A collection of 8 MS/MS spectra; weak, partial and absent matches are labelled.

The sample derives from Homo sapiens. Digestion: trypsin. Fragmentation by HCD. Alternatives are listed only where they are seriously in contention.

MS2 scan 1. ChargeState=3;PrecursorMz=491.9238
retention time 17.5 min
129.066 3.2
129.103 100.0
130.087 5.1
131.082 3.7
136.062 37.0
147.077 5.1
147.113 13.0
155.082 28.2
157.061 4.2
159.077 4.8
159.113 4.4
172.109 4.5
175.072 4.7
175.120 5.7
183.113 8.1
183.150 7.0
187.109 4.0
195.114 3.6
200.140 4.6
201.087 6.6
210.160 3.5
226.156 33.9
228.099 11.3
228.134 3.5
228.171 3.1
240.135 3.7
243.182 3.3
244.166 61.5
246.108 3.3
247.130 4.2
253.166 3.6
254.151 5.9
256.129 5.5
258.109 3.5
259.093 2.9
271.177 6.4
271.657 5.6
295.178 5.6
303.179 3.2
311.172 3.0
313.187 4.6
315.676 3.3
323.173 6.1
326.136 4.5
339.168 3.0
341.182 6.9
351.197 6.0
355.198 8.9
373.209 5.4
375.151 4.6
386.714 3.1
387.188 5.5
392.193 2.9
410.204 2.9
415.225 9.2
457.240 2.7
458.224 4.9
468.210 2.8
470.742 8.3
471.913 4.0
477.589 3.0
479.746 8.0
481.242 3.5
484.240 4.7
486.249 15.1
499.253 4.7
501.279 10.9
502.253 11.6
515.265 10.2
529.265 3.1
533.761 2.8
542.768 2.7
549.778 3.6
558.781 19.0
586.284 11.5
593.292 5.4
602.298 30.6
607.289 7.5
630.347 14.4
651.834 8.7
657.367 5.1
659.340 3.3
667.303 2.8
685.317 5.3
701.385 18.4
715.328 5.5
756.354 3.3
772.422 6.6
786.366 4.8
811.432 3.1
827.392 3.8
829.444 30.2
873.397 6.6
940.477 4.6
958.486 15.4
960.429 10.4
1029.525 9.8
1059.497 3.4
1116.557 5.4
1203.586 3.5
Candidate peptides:
  (carb)-KVSSAEGAAKEEPK	99%
Chemical formula: C61H104N18O24 | Measured neutral mass: 1472.750 Da
Fragment assignments: 129.10: y1-H2O; 244.17: y2; 226.16: y2-H2O; 602.30: y12^2; 829.44: y8; 558.78: y11^2; 701.39: y6; 958.49: y9; 486.25: p-NH3^3; 630.35: y5; 147.11: y1; 502.25: y4; 228.10: internal SSA-H2O; 515.27: y10^2; 1029.53: y10; 415.23: y8^2; 355.20: y3-H2O; 651.83: y13^2; 470.74: y9-H2O^2; 479.75: y9^2; 607.29: b12-NH3^2; 341.18: b3-NH3; 772.42: y7; 201.09: internal AE; 271.18: b2; 351.20: y6^2; 254.15: b2-NH3; 387.19: internal KEE; 1116.56: y11; 593.29: y12-H2O^2; 373.21: y3; 685.32: b7-NH3; 130.09: y1-NH3; 147.08: internal SS-CO; 458.22: internal AKEE; 159.08: internal SA; 484.24: y4-H2O; 175.07: internal SS; 499.25: b5-NH3; 200.14: internal AK; 375.15: internal SSAE; 940.48: y9-H2O; 172.11: b1; 157.06: internal SS-H2O; 187.11: y3^2; 827.39: b9-NH3; 131.08: internal SA-CO; 253.17: b2-H2O; 549.78: y11-H2O^2; 258.11: internal AEG; 1203.59: y12; 756.35: b8-NH3; 246.11: internal SSA; 243.18: a2; 315.68: y5^2; 129.07: internal GA; 386.71: y7^2; 811.43: y8-H2O; 259.09: internal EE; 542.77: b11-NH3^2

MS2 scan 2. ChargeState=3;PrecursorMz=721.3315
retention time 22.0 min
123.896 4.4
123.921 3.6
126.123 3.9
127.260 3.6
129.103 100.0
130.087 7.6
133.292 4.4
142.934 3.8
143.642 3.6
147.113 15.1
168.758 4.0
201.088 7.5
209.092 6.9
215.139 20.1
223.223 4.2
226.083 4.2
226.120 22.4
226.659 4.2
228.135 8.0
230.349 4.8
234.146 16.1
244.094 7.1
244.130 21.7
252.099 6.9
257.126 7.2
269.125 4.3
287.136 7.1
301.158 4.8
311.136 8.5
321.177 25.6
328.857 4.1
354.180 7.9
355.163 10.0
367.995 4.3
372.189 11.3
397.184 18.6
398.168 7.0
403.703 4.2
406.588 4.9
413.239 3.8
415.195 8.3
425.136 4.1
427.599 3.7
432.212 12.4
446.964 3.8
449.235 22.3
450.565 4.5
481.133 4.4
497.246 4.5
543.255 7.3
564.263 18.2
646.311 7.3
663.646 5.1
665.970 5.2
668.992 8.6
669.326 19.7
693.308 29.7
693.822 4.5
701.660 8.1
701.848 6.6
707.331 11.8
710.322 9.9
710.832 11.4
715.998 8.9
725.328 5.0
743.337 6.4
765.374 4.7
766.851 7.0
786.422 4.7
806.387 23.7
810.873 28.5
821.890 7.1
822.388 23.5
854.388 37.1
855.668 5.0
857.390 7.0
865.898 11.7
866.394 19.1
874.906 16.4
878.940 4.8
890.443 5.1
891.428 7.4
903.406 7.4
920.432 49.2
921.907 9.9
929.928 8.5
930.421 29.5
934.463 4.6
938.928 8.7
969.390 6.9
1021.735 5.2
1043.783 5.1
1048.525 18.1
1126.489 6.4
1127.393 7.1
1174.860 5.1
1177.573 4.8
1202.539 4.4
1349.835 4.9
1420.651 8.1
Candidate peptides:
  (ac)-DKQQAEENEKNLEDQSSK	95%
Chemical formula: C86H140N26O39 | Measured neutral mass: 2160.973 Da
Fragment assignments: 129.10: y1-H2O; 920.43: y8; 693.31: y6; 930.42: y16-NH3^2; 810.87: y14^2; 321.18: y3; 806.39: y7; 449.24: y4; 669.33: y17^3 iso1; 866.39: y15-NH3^2; 564.26: y5; 1048.53: y9; 874.91: y15^2; 234.15: y2; 147.11: y1; 432.21: y4-NH3; 865.90: y15-H2O^2; 710.83: y12^2; 372.19: internal NEK; 938.93: y16^2; 668.99: y17^3; 929.93: y16-H2O^2; 1420.65: y12; 354.18: internal NEK-H2O; 130.09: y1-NH3; 903.41: y8-NH3; 646.31: y11^2; 766.85: y13-NH3^2; 857.39: b14^2; 1177.57: y10; 403.70: y7^2

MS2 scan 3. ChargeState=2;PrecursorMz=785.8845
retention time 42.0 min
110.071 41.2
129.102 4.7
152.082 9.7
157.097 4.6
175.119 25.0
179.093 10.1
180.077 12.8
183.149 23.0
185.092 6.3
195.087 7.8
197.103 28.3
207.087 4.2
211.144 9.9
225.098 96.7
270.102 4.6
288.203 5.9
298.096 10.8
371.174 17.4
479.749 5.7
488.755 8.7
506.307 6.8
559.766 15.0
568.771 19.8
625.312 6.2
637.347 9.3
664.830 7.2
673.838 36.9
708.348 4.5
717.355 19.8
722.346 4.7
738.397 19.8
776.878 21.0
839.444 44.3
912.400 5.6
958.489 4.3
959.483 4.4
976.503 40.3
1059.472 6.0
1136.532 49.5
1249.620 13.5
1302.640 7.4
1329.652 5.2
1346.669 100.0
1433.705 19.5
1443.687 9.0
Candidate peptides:
  HSPIC(cam)HTTMAFLR	99%
Chemical formula: C68H107N21O18S2 | Measured neutral mass: 1569.754 Da
Fragment assignments: 1346.67: y11; 225.10: b2; 1136.53: y9; 839.44: y7; 110.07: imm. H; 976.50: y8; 673.84: y11^2; 197.10: a2; 175.12: y1; 183.15: internal PI-CO; 776.88: p-H2O^2; 568.77: y9^2; 717.36: y12^2; 738.40: y6; 1433.71: y12; 371.17: internal PIC(cam); 559.77: y9-H2O^2; 1249.62: y10; 298.10: internal C(cam)H; 211.14: internal PI; 637.35: y5; 488.76: y8^2; 664.83: y11-H2O^2; 506.31: y4; 185.09: internal SP; 625.31: y10^2; 288.20: y2; 479.75: y8-H2O^2; 1329.65: y11-NH3; 157.10: internal SP-CO; 270.10: internal C(cam)H-CO; 708.35: y12-H2O^2; 959.48: y8-NH3; 958.49: y8-H2O; 207.09: b2-H2O

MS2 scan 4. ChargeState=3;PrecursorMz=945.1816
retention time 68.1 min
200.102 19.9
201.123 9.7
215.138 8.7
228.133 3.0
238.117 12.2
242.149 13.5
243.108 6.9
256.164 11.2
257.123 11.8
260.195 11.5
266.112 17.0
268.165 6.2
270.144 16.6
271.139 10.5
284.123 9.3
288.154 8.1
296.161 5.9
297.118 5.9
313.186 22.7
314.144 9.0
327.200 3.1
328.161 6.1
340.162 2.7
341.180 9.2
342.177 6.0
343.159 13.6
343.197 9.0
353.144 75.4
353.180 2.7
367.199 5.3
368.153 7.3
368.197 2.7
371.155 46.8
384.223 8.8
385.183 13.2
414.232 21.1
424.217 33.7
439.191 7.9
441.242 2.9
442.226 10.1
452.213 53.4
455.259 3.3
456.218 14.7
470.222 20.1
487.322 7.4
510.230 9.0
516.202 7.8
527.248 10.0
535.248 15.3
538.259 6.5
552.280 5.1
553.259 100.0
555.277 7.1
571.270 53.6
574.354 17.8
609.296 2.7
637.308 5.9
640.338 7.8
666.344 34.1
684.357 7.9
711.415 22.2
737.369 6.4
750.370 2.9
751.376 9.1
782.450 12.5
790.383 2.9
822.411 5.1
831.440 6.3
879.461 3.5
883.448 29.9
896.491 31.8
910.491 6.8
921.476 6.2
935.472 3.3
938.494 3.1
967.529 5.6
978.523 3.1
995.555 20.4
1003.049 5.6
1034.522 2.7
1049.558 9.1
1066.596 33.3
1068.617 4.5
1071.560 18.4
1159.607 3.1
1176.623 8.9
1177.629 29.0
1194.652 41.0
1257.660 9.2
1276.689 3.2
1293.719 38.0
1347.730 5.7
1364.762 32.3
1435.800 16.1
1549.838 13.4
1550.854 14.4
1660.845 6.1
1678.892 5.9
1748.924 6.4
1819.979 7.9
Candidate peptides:
  QTASVTLQAIAAQNAAVQAVNAHSNILK picked at isotope +1	75%
  Q(deam)TASVTLQAIAAQNAAVQAVNAHSNILK	15%
The 1 Da shift has two readings: isotope or deamidation.
Measured neutral mass: 2832.523 Da (M+1 peak)
Fragment assignments (first sequence): 571.27: b6-NH3; 371.16: b4-NH3; 1194.65: y11; 1293.72: y12; 1066.60: y10; 1364.76: y13; 896.49: y8; 883.45: b9-NH3; 1177.63: y11-NH3; 313.19: internal LQA; 711.42: y6; 414.23: internal TLQA; 995.56: y9; 470.22: b5-NH3; 574.35: y5; 270.14: internal SVT-H2O; 1435.80: y14; 1550.85: y15 iso1; 242.15: internal AAV; 1549.84: y15; 385.18: internal AAQN; 782.45: y7; 257.12: internal NAA; 260.20: y2; 256.16: internal AIA; 271.14: internal AAQ; 284.12: b3-NH3; 1049.56: y10-NH3; 314.14: internal AQN; 343.20: internal TLQ; 384.22: internal QAIA; 288.15: internal SVT; 1819.98: y18; 684.36: b7-NH3; 487.32: y4; 910.49: y18^2; 1748.92: y17; 1347.73: y13-NH3; 879.46: y8-NH3; 1276.69: y12-NH3; 327.20: internal AIAA; 978.52: y9-NH3

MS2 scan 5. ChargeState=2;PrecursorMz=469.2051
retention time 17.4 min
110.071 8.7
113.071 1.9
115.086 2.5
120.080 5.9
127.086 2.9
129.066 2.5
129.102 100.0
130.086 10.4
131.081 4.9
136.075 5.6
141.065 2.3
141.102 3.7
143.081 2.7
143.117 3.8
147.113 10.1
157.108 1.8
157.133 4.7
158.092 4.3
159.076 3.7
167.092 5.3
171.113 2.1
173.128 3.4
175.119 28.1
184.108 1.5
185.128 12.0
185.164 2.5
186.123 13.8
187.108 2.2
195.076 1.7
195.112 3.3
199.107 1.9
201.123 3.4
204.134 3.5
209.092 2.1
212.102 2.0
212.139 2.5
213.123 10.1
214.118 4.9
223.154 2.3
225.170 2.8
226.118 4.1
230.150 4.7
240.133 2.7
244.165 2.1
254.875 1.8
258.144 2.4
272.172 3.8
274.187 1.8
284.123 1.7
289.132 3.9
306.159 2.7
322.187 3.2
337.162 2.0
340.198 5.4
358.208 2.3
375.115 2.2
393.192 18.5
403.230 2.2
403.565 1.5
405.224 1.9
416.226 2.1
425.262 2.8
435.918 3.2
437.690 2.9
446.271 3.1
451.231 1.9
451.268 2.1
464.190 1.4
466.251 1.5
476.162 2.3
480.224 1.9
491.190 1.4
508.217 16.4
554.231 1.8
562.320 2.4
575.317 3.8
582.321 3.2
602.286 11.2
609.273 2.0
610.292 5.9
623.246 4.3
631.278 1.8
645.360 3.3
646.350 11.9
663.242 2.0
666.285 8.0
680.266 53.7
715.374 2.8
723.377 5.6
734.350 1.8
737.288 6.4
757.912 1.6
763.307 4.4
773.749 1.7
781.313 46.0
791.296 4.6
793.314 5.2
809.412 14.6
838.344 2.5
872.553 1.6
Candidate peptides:
  (carb)-ITGDDSMR	99%
Chemical formula: C35H60N12O16S | Measured neutral mass: 936.396 Da
Fragment assignments: 129.10: a1; 680.27: y6; 781.31: y7; 175.12: y1; 393.19: y3; 508.22: y4; 131.08: internal TG-CO; 230.15: a2; 623.25: y5; 158.09: y1-NH3; 289.13: y2-NH3; 159.08: internal TG; 306.16: y2; 240.13: b2-H2O; 258.14: b2; 141.07: internal TG-H2O; 375.12: internal GDDS; 663.24: y6-NH3; 157.11: y1-H2O; 491.19: y4-NH3

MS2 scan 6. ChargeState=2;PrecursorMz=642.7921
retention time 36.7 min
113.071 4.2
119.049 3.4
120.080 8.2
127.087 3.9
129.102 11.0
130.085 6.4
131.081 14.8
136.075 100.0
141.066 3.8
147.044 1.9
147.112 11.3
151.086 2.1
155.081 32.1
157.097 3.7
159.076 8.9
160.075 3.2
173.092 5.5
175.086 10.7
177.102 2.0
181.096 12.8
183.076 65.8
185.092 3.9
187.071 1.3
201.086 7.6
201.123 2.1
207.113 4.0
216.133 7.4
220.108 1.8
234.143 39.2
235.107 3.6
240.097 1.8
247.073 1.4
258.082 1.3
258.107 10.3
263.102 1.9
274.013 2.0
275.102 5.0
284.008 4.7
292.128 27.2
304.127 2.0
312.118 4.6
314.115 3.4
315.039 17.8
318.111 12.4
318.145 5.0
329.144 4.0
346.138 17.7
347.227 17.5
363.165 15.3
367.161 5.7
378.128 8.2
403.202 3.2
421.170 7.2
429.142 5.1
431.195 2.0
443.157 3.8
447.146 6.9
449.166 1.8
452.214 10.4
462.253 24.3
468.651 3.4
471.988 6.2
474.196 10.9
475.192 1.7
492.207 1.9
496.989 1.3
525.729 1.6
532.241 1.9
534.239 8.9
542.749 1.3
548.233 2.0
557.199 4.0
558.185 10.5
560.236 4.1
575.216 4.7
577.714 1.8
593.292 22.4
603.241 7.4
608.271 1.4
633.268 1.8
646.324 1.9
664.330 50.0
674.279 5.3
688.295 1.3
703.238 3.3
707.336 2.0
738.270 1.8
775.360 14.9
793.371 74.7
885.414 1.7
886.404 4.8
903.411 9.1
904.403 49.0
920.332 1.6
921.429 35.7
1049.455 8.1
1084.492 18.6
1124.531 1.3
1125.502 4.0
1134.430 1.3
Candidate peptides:
  (ac)-SAYQEAMDISK	99%
Chemical formula: C54H85N13O21S | Measured neutral mass: 1283.570 Da
Fragment assignments: 136.08: imm. Y; 793.37: y7; 183.08: b2-H2O; 664.33: y6; 904.40: y8-NH3; 234.14: y2; 921.43: y8; 292.13: internal YQ; 462.25: y4; 593.29: y5; 1084.49: y9; 346.14: b3-H2O; 347.23: y3; 363.17: internal AYQ; 775.36: y7-H2O; 318.11: internal AMD; 147.11: y1; 129.10: y1-H2O; 474.20: b4-H2O; 452.21: y8-H2O^2; 258.11: internal QE; 903.41: y8-H2O; 534.24: y9-NH3^2; 201.09: b2; 603.24: b5-H2O; 216.13: y2-H2O; 421.17: internal YQE; 130.09: y1-NH3; 173.09: a2; 674.28: b6-H2O; 207.11: internal AY-CO; 329.14: internal QEA; 235.11: internal AY; 201.12: internal IS; 431.20: internal AMDI; 646.32: y6-H2O; 492.21: b4; 240.10: internal QE-H2O; 920.33: b8-H2O; 247.07: internal MD; 542.75: y9^2

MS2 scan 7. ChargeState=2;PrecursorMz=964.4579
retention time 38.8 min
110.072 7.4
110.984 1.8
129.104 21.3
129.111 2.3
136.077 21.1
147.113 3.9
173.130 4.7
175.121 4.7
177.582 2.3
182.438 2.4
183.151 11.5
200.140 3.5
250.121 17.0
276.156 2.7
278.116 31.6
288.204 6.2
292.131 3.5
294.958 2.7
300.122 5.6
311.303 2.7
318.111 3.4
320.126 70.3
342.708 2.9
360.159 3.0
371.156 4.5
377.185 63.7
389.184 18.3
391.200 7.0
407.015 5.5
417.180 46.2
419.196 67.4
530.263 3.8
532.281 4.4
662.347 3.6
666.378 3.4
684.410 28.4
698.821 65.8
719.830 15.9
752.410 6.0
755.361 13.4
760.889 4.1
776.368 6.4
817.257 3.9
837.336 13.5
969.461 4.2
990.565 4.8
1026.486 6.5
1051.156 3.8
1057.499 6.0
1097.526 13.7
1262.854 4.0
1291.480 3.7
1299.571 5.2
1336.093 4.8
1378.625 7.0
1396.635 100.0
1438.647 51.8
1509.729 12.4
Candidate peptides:
  (ac)-NYVLPSDAGGSYKEEEK	99%
Chemical formula: C84H126N20O32 | Measured neutral mass: 1926.901 Da
Fragment assignments: 1396.64: y13; 320.13: b2; 419.20: b3; 698.82: y13^2; 129.10: y1-H2O; 136.08: imm. Y; 1097.53: y10; 755.36: y14^2; 1509.73: y14; 1378.63: y13-H2O; 391.20: a3; 1026.49: y9; 300.12: internal PSD; 1299.57: y12; 532.28: b4; 969.46: y8; 147.11: y1; 662.35: y5; 292.13: a2; 276.16: y2

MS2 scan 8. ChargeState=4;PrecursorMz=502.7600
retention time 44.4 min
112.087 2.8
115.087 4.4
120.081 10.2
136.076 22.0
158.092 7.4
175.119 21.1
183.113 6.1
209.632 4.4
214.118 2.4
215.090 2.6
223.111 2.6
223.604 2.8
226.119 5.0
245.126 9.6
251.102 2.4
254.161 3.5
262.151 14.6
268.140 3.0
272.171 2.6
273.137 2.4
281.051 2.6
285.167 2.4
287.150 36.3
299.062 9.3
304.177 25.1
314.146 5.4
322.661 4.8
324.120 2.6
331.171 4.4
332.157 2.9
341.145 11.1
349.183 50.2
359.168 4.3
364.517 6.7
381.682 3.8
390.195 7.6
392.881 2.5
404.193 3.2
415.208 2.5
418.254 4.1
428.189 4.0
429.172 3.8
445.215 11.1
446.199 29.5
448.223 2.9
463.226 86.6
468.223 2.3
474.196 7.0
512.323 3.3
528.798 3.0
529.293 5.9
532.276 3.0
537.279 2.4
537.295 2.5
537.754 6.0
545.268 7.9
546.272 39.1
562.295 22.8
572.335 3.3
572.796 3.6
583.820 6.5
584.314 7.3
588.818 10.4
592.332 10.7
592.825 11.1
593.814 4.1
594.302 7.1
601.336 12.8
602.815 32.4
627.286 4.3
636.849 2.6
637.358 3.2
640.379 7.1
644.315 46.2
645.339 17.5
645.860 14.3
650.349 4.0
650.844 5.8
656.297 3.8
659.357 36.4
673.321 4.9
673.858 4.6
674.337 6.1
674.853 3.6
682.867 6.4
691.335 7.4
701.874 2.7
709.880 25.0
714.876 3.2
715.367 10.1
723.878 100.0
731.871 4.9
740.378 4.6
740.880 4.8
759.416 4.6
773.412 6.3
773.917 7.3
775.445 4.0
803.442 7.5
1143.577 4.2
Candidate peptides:
  FRPQDYQRLLEVNSSR	90%
Chemical formula: C87H138N28O27 | Measured neutral mass: 2007.011 Da
Fragment assignments: 723.88: b11^2; 463.23: y4; 349.18: y3; 644.32: b5; 546.27: b8^2; 659.36: b10^2; 287.15: b2-NH3; 602.82: b9^2; 446.20: y4-NH3; 304.18: b2; 562.30: y5; 136.08: imm. Y; 175.12: y1; 262.15: y2; 601.34: y10^2; 592.83: y10-NH3^2; 445.22: y4-H2O; 341.15: internal PQD; 592.33: y10-H2O^2; 120.08: imm. F; 715.37: b11-NH3^2; 245.13: y2-NH3; 545.27: y5-NH3; 158.09: y1-NH3; 691.34: y6; 773.92: b12^2 iso1; 594.30: b9-NH3^2; 364.52: b8^3; 682.87: y11^2; 773.41: b12^2; 537.75: b8-NH3^2; 529.29: b4; 650.84: b10-NH3^2; 314.15: b5-NH3^2; 226.12: internal PQ; 673.32: y6-H2O; 731.87: y12-NH3^2; 740.88: y12^2 iso1; 322.66: b5^2; 673.86: y11-H2O^2; 740.38: y12^2; 331.17: y3-H2O; 627.29: b5-NH3; 593.81: b9-H2O^2; 650.35: b10-H2O^2; 254.16: internal RP; 714.88: b11-H2O^2; 404.19: b6^2; 528.80: y9-NH3^2; 332.16: y3-NH3; 112.09: imm. R-NH3; 223.60: y4-NH3^2; 223.11: y4-H2O^2; 273.14: y5-NH3^2; 214.12: internal VN; 285.17: internal QR; 468.22: b7^2